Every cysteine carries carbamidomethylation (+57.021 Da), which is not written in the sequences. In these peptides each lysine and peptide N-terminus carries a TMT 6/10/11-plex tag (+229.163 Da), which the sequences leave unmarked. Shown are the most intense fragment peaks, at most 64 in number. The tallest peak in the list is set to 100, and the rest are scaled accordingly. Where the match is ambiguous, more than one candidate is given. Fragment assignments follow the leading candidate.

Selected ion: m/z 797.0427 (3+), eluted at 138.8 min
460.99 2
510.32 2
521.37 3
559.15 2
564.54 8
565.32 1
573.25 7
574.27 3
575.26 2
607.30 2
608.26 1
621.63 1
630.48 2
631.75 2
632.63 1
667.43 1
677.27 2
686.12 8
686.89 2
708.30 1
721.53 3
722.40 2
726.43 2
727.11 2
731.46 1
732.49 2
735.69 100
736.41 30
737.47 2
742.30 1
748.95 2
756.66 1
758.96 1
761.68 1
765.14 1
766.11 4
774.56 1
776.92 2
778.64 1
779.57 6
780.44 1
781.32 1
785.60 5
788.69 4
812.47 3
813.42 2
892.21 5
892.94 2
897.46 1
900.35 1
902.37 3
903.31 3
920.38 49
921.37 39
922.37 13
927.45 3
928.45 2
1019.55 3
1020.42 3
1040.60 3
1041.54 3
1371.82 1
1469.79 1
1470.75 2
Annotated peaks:
y5: 607.30
y8: 920.38
y9: 1019.55
y9²⁺: 510.32
b3: 573.25
b6: 812.47
b7: 927.45
b8: 1040.60
b11²⁺: 686.12
b12: 1469.79
b12²⁺: 735.69
y8-H2O: 902.37
b6+i: 813.42
b7+i: 928.45
Top hit: EDVPAADLSDQVPDTDSETR
Conf.: confident
Next best: none
Modifications: only the fixed ones; Calculated mass: 2388.1131 Da; Matched intensity: 50%; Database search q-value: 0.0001; Source protein: Complement C3 (C3, A6KQR3); Position in protein: 960-979; Measured neutral mass: 2388.106 Da; Order not fixed by the main ion series: E1-V3, P4-A6, S9-Q11, P13-T15, D16-R20

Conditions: Sample from Rattus norvegicus. Conditions of this sample: strain: Han Wistar (RjHan:WI); time: 12 weeks on diet; diet: CDAA and CSAA animals mixed in one TMT plex. The digest was prepared with trypsin. Instrument = Orbitrap Fusion Lumos; fragmentation = CID. MS2 resolution: low (0.5 m/z tolerance).